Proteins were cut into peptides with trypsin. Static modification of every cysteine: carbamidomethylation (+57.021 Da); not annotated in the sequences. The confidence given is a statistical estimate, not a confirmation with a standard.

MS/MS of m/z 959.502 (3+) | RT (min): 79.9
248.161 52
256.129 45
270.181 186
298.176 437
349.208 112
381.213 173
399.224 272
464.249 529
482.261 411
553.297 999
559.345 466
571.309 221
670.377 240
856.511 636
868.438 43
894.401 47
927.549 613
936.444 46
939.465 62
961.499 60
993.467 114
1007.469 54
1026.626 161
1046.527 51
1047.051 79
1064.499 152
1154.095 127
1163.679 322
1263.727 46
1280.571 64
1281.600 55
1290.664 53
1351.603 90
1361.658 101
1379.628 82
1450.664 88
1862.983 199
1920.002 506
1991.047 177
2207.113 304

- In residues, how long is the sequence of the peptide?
  The peptide has 29 residues.

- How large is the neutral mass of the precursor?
  Result 2875.484 Da; calc: (m/z − 1.00728) × 3.

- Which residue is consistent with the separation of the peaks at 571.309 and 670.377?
  The spacing comes out at 99.068. That corresponds to valine (V), residue mass 99.068.

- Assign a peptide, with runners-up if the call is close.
  1) (ac)-AAITTAVDTAGPTGSEEVHVAPSLPLTTK [0.99]

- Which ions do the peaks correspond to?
  248.161 y2; 349.208 y3; 559.345 y5; 856.511 y8; 927.549 y9; 1026.626 y10; 1163.679 y11; 1862.983 y18; 1920.002 y19; 1991.047 y20; 2207.113 y22; 298.176 b3; 399.224 b4; 571.309 b6; 670.377 b7; 381.213 b4-H2O; 482.261 b5-H2O; 553.297 b6-H2O; 868.438 b9-H2O; 270.181 a3; 256.129 int GPT

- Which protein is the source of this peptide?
  Alpha/beta hydrolase fold-3 domain-containing protein (SMACR_08407, A0A8S8ZLY1), residues 2 to 30.

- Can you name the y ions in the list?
  y2, y3, y5, y8, y9, y10, y11, y18, y19, y20 and y22.

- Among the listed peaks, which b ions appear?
  b3, b4, b6 and b7.

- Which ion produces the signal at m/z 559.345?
  For m/z 559.345, the assignment is y5: the last 5 residues (PLTTK), charge 1+.